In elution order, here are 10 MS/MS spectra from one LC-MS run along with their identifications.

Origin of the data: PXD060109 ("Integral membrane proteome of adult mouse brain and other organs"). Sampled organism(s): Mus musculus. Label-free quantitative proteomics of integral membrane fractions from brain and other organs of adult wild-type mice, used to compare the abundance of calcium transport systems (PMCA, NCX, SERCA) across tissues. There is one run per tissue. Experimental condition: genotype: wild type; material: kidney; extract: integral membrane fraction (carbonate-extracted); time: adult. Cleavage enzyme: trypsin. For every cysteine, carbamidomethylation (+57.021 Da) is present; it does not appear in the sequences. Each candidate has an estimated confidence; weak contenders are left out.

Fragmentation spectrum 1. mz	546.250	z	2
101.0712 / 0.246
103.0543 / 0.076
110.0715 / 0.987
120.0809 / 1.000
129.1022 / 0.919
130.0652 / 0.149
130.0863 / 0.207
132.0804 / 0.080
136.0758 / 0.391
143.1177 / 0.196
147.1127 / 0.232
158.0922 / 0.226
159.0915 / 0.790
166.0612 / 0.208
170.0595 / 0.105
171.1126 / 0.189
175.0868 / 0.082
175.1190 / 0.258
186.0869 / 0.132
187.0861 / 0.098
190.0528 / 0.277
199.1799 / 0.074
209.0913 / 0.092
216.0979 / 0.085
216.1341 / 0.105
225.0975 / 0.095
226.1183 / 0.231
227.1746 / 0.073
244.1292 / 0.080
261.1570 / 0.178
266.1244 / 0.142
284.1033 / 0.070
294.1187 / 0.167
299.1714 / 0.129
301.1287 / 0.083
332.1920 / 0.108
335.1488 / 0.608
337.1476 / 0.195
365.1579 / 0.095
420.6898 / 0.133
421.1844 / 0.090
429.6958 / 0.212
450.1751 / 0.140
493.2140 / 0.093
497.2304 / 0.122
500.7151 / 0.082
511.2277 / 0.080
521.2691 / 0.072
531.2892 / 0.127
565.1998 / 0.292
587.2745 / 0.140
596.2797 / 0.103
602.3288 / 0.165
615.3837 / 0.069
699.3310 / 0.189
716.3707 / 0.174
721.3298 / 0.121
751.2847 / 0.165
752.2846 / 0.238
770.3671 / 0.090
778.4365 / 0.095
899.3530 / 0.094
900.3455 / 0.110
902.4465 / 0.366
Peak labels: 159.0915 imm(W), 902.4465 y(7), 190.0528 b(1), 175.1190 y(1), 101.0712 imm(Q), 158.0922 y(1)-NH3, 716.3707 y(6), 602.3288 y(5), 299.1714 int. NAL, 531.2892 y(4), 900.3455 b(7)-NH3
Rank 1: [+42.0106]-M[+15.9949]WNALQDR, probability 0.99
Probably co-isolated: SKFSASQFWDDCR [z=3] - 216.1341 b(2), 335.1488 y(2), 450.1751 y(3), 521.2691 b(5), 565.1998 y(4), 751.2847 y(5)

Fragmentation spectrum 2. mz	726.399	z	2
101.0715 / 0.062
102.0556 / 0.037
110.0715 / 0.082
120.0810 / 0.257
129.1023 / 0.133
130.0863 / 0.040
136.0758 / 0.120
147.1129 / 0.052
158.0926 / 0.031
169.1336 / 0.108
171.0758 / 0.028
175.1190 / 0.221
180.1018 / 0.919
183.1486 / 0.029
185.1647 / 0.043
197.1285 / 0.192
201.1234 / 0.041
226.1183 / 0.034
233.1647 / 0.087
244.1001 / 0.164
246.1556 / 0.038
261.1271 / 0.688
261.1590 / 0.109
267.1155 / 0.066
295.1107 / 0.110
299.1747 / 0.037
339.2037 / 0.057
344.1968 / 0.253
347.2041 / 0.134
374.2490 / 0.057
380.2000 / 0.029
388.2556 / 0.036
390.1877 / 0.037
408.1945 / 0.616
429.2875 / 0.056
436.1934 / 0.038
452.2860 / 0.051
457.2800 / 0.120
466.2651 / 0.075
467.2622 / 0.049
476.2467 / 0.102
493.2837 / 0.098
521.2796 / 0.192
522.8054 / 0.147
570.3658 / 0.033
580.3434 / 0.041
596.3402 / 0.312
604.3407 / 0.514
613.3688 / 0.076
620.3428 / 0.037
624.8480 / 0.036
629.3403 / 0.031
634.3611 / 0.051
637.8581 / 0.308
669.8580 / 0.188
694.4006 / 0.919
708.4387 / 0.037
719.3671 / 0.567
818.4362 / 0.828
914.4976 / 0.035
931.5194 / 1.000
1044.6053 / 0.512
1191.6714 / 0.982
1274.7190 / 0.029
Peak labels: 931.5194 y(8), 1191.6714 y(10), 694.4006 precursor-CH4SO 2+, 818.4362 y(7), 261.1271 b(2), 408.1945 b(3), 719.3671 y(6), 604.3407 y(5), 1044.6053 y(9), 596.3402 y(10) 2+, 637.8581 y(11)-CH4SO 2+, 120.0810 imm(F), 344.1968 b(3)-CH4SO, 175.1190 y(1), 521.2796 b(4), 197.1285 b(2)-CH4SO, 669.8580 y(11) 2+, 522.8054 y(9) 2+, 347.2041 y(3), 457.2800 b(4)-CH4SO, 295.1107 int. M[+15.9949]F, 261.1590 int. FL, 476.2467 y(4), 493.2837 a(4), 233.1647 int. FL-CO, 466.2651 y(8) 2+, 267.1155 int. M[+15.9949]F-CO, 634.3611 b(5), 246.1556 y(2), 102.0556 imm(E), 390.1877 b(3)-H2O, 914.4976 y(8)-NH3, 570.3658 b(5)-CH4SO, 158.0926 y(1)-NH3, 380.2000 a(3)
Rank 1: IM[+15.9949]FLLVDKETAR, probability 0.99

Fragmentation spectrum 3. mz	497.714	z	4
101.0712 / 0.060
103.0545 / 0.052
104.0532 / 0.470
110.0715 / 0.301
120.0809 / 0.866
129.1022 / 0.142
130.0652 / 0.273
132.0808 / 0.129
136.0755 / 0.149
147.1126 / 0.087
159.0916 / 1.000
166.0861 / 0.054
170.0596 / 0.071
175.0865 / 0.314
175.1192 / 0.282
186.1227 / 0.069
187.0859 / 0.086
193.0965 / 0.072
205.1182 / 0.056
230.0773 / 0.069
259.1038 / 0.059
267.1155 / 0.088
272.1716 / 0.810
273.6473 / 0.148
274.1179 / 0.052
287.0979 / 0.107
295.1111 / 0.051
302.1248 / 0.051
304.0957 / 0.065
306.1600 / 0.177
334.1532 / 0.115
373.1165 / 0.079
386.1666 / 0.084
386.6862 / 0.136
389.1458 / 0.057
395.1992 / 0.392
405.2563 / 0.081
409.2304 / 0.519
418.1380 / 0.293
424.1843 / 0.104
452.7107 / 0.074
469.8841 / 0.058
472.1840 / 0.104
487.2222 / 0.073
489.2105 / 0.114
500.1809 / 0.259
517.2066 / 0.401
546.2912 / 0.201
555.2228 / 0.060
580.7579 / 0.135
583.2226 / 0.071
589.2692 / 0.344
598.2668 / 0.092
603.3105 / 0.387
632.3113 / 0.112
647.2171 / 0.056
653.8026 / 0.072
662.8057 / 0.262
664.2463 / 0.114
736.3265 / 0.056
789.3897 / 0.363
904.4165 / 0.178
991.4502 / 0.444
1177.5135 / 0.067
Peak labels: 159.0916 imm(W), 120.0809 imm(F), 272.1716 y(2), 409.2304 y(3), 104.0532 imm(M), 991.4502 y(8), 517.2066 b(5), 395.1992 y(6) 2+, 603.3105 y(5), 789.3897 y(6), 589.2692 y(9) 2+, 110.0715 imm(H), 418.1380 b(4), 175.1192 y(1), 662.8057 y(10) 2+, 500.1809 b(5)-NH3, 546.2912 y(4), 904.4165 y(7), 306.1600 int. FW-CO, 273.6473 y(4) 2+, 386.6862 y(6)-NH3 2+, 580.7579 y(9)-NH3 2+, 334.1532 int. FW, 489.2105 a(5), 664.2463 b(6), 287.0979 int. GDN, 267.1155 int. M[+15.9949]F-CO, 386.1666 int. GDNV, 452.7107 y(7) 2+, 487.2222 y(8)-H2O 2+, 653.8026 y(10)-H2O 2+, 230.0773 int. DN, 1177.5135 y(9), 304.0957 b(3), 389.1458 int. WSD, 205.1182 y(3) 2+, 647.2171 b(6)-NH3, 736.3265 y(11) 2+, 274.1179 int. WS, 295.1111 int. M[+15.9949]F
Rank 1: MGDNVM[+15.9949]FWSDWGHHPR, probability 0.99

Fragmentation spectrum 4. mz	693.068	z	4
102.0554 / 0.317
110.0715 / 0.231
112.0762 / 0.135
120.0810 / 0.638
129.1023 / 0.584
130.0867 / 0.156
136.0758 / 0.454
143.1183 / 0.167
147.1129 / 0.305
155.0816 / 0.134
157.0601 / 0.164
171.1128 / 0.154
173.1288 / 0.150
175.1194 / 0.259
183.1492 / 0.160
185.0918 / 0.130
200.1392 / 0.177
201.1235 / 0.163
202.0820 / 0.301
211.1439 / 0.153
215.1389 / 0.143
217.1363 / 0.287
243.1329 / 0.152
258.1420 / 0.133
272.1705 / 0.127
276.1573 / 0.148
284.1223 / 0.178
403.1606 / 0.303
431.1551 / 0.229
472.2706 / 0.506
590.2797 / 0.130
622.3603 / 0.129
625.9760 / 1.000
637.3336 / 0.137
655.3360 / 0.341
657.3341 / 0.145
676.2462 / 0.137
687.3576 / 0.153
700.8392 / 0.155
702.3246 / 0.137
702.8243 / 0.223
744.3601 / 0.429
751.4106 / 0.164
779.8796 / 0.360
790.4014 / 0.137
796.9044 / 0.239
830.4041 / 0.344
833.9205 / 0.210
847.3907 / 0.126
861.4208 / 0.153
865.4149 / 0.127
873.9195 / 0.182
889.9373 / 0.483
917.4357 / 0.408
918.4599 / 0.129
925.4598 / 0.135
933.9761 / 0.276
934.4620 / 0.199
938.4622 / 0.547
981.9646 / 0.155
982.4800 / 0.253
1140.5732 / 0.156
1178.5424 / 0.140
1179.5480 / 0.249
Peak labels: 120.0810 imm(F), 129.1023 y(1)-H2O, 744.3601 y(12) 2+, 917.4357 y(16) 2+, 779.8796 y(13) 2+, 830.4041 y(14) 2+, 102.0554 a(1), 147.1129 y(1), 110.0715 imm(H), 873.9195 y(15) 2+, 130.0867 y(1)-NH3, 981.9646 y(17) 2+, 700.8392 y(11) 2+, 276.1573 y(2), 657.3341 y(10) 2+, 258.1420 y(2)-H2O, 865.4149 y(15)-NH3 2+
Rank 1: EGSSFEGLESSTASSMELEELRHEK, probability 0.90

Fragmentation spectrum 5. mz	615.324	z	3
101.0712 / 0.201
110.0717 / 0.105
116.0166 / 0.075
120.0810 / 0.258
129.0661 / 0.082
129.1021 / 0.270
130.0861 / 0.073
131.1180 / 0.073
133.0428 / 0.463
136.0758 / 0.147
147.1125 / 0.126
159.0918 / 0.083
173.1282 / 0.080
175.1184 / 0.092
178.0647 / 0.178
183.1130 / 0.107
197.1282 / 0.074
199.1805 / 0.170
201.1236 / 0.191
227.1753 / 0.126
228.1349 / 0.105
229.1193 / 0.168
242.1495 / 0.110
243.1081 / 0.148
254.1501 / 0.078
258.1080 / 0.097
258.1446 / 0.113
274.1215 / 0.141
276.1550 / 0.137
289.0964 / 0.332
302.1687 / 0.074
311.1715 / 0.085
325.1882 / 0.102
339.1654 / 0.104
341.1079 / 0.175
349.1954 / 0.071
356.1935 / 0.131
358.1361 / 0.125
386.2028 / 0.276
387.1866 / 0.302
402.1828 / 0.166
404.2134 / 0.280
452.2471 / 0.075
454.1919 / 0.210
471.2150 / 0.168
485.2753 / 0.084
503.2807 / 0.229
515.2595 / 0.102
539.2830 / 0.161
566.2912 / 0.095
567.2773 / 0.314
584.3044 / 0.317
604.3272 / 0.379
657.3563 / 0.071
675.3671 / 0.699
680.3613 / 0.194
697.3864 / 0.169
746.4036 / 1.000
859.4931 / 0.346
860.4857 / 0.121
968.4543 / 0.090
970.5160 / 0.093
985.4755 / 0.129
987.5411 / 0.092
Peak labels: 746.4036 y(7), 675.3671 y(6), 133.0428 imm(C(cam)), 604.3272 y(5), 859.4931 y(8), 289.0964 int. CQ, 584.3044 b(6), 567.2773 b(6)-NH3, 387.1866 y(3)-NH3, 404.2134 y(3), 386.2028 y(3)-H2O, 129.1021 y(1)-H2O, 503.2807 y(4), 454.1919 b(5)-NH3, 101.0712 imm(Q), 680.3613 b(7)-NH3, 201.1236 a(2), 199.1805 int. LL-CO, 697.3864 b(7), 471.2150 b(5), 229.1193 b(2), 402.1828 int. LCQ, 539.2830 y(15) 3+, 243.1081 int. NGA, 274.1215 int. LC, 276.1550 y(2), 356.1935 int. NGAL, 985.4755 b(9), 227.1753 int. LL, 147.1125 y(1), 358.1361 int. DNGA, 258.1446 y(2)-H2O, 242.1495 int. QL, 228.1349 int. VQ, 258.1080 int. QE, 566.2912 b(6)-H2O, 970.5160 y(9)-NH3, 987.5411 y(9), 968.4543 b(9)-NH3, 485.2753 y(4)-H2O, 129.0661 int. GA, 130.0861 y(1)-NH3, 657.3563 y(6)-H2O
Rank 1: LDNGALLCQLAATVQEK, probability 0.99

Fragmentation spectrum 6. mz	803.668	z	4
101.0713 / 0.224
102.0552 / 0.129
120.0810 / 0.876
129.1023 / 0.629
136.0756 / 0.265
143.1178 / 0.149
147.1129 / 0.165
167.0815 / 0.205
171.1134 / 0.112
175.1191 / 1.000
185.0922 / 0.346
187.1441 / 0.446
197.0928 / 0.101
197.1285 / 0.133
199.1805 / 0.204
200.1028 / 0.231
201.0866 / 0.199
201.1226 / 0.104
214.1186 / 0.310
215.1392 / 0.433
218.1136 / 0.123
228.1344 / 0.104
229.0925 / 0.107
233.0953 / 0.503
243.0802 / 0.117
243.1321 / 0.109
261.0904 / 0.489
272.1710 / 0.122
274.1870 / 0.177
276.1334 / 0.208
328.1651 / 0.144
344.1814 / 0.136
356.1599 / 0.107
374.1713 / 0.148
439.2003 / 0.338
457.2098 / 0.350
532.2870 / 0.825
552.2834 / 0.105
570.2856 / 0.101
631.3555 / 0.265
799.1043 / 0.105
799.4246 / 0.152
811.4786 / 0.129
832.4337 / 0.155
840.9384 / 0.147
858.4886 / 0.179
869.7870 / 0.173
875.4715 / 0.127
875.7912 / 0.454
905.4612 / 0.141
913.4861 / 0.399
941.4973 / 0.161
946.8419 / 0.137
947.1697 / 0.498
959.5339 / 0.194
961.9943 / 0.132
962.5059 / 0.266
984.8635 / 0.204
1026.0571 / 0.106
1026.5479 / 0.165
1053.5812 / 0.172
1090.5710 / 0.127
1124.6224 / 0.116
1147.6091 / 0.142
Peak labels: 129.1023 y(1)-H2O, 233.0953 a(2), 261.0904 b(2), 457.2098 b(4)-H2O, 101.0713 imm(Q), 1053.5812 y(9), 147.1129 y(1), 832.4337 y(22) 3+, 799.4246 precursor-NH3 4+, 374.1713 b(3), 840.9384 y(15) 2+, 905.4612 y(16) 2+, 946.8419 y(25) 3+, 344.1814 int. TLE, 961.9943 y(17) 2+, 102.0552 a(1), 811.4786 y(7), 875.4715 y(23) 3+, 1090.5710 y(19) 2+, 243.0802 b(2)-H2O, 1124.6224 y(10), 356.1599 b(3)-H2O, 1026.0571 y(18) 2+
Rank 1: EMITLETTLEKLEGELQEANQSHQALKK, probability 0.90
Probably co-isolated: FDGALNVDLTEFQTNLVPYPR [z=3] - 175.1191 y(1), 272.1710 y(2), 532.2870 y(4), 631.3555 y(5), 858.4886 y(7), 959.5339 y(8)

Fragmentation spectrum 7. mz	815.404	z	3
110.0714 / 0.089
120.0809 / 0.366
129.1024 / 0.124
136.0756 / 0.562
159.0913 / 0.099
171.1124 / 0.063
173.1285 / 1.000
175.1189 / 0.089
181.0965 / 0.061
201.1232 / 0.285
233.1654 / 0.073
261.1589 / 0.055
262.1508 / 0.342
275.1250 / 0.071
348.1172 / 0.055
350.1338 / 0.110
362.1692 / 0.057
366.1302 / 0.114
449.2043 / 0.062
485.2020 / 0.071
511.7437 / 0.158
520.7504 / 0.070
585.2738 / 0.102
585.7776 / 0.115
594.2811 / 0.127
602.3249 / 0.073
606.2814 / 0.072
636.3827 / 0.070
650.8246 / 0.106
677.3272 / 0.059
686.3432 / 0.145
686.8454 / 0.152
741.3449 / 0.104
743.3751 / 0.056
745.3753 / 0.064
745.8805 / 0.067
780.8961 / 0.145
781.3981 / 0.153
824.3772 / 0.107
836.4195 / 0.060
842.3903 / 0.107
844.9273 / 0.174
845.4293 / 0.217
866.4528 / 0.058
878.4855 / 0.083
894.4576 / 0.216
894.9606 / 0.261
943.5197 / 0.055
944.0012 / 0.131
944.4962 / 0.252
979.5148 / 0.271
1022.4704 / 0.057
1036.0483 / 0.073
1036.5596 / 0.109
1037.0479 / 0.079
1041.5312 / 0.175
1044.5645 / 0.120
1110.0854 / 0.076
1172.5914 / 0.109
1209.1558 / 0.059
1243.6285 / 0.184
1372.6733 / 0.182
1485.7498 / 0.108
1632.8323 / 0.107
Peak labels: 173.1285 a(2), 136.0756 imm(Y), 120.0809 imm(F), 201.1232 b(2), 1243.6285 y(10), 1372.6733 y(11), 1041.5312 y(8), 686.8454 y(11) 2+, 129.1024 y(1)-H2O, 366.1302 int. YSD, 350.1338 int. SDF, 1172.5914 y(9), 1485.7498 y(12), 1632.8323 y(13), 878.4855 y(7), 636.3827 y(5), 449.2043 int. SDFV, 866.4528 y(14) 2+, 362.1692 int. DFV, 743.3751 y(12) 2+, 348.1172 int. YSD-H2O
Rank 1: SIYSDFVFLEAMYNQGYIRK, probability 0.99
Probably co-isolated: HHHTEVTPTFIAVVQAVVRASGGWAAASDSR [z=4] - 175.1189 y(1), 262.1508 y(2), 275.1250 b(2), 606.2814 y(6), 677.3272 y(7), 741.3449 b(6), 842.3903 b(7)

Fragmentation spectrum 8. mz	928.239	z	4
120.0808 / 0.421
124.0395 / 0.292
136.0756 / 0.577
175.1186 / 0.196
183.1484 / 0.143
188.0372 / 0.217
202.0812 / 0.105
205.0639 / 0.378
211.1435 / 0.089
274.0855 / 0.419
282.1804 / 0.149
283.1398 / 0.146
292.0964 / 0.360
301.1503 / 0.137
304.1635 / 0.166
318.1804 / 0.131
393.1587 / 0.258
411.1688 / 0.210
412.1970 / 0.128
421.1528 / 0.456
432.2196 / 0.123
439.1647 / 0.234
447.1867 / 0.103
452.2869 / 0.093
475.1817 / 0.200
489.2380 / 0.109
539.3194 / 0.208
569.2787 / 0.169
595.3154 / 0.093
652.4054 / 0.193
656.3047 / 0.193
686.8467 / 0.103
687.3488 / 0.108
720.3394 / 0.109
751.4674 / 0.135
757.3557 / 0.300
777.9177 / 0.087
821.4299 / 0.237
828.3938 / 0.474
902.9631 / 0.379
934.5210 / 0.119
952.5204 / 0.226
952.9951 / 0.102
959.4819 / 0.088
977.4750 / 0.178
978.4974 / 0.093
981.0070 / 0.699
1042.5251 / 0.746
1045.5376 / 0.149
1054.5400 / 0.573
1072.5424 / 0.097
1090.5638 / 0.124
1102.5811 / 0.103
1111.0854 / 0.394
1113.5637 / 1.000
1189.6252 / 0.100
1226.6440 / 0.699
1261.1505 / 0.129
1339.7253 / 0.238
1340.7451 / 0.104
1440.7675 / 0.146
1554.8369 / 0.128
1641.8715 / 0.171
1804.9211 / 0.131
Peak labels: 1113.5637 y(10), 1042.5251 y(9), 981.0070 y(18) 2+, 1226.6440 y(11), 136.0756 imm(Y), 1054.5400 y(19) 2+, 828.3938 y(7), 421.1528 b(4)-H2O, 120.0808 imm(F), 274.0855 b(3)-H2O, 1111.0854 y(20) 2+, 902.9631 y(16) 2+, 205.0639 b(2), 292.0964 b(3), 757.3557 y(6), 1339.7253 y(12), 821.4299 y(15) 2+, 439.1647 b(4), 411.1688 a(4), 539.3194 int. PIASVA, 175.1186 y(1), 656.3047 y(5), 977.4750 b(10), 1641.8715 y(15), 569.2787 y(4), 304.1635 y(2), 282.1804 int. PIA, 1045.5376 y(19)-H2O 2+, 1440.7675 y(13), 283.1398 int. VNS-H2O, 183.1484 int. PI-CO, 301.1503 int. VNS, 318.1804 int. LFG, 1804.9211 y(16), 1261.1505 y(23) 2+, 1554.8369 y(14), 1090.5638 b(11), 432.2196 y(3), 720.3394 b(7), 202.0812 int. NS, 1102.5811 y(20)-NH3 2+, 1189.6252 b(12), 1072.5424 b(11)-H2O, 211.1435 int. PI, 777.9177 y(14) 2+
Rank 1: GM[+15.9949]SFPIASVALVNSVLFGVYSNTLLALTATSHQER, probability 0.99

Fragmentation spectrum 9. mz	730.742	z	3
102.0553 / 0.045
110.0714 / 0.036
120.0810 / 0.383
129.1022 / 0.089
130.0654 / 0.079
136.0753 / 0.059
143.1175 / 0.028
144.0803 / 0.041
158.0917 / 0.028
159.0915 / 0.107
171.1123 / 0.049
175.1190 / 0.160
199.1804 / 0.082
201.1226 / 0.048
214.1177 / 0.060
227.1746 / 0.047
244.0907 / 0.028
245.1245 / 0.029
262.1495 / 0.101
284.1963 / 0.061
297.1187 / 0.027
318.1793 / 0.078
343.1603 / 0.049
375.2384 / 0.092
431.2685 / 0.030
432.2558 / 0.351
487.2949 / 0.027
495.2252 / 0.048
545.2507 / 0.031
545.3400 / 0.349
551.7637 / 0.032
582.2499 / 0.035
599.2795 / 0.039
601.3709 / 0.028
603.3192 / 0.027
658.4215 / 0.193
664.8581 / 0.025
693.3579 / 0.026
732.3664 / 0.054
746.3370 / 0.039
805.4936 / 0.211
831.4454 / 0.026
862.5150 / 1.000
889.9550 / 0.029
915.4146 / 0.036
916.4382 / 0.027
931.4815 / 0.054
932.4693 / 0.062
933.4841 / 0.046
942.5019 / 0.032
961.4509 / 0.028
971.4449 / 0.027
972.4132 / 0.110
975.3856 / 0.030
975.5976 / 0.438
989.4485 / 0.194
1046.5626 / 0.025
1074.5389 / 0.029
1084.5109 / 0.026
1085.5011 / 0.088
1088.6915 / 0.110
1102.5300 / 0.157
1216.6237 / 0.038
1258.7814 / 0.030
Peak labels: 862.5150 y(8), 975.5976 y(9), 120.0810 imm(F), 432.2558 y(4), 545.3400 y(5), 805.4936 y(7), 989.4485 b(9), 658.4215 y(6), 175.1190 y(1), 1102.5300 b(10), 972.4132 b(9)-NH3, 1088.6915 y(10), 159.0915 imm(W), 262.1495 y(2), 375.2384 y(3), 1085.5011 b(10)-NH3, 199.1804 int. LI-CO, 318.1793 int. LGF, 284.1963 int. GLI, 214.1177 b(2), 171.1123 int. GL, 343.1603 b(3), 201.1226 int. IS, 227.1746 int. LI, 102.0553 imm(E), 599.2795 b(6), 746.3370 b(7), 582.2499 b(6)-NH3, 1258.7814 y(12), 245.1245 y(2)-NH3, 1074.5389 a(10), 244.0907 int. NE, 961.4509 a(9), 143.1175 int. GL-CO, 158.0917 y(1)-NH3, 971.4449 b(9)-H2O, 1084.5109 b(10)-H2O
Rank 1: VNEQGAFWGLILGFLIGISR, probability 0.99

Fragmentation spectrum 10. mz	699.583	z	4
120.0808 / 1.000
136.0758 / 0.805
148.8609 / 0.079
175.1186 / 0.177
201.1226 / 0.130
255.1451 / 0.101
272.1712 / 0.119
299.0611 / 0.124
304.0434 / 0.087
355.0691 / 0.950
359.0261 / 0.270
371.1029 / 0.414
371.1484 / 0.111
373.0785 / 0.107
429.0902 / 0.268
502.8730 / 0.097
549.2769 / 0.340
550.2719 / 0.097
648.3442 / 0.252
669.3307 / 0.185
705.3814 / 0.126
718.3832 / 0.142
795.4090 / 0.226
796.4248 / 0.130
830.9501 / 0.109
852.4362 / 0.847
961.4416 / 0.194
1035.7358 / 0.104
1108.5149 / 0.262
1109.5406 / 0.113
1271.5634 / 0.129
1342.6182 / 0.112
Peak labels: 120.0808 imm(F), 852.4362 y(7), 136.0758 imm(Y), 549.2769 y(4), 1108.5149 b(9), 648.3442 y(5), 795.4090 y(6), 961.4416 b(8), 669.3307 b(6), 175.1186 y(1), 1271.5634 b(10), 272.1712 y(2), 1342.6182 b(11), 255.1451 y(2)-NH3
Rank 1: FGDIHVYEFYASTEGNIGFVNYPR, probability 0.90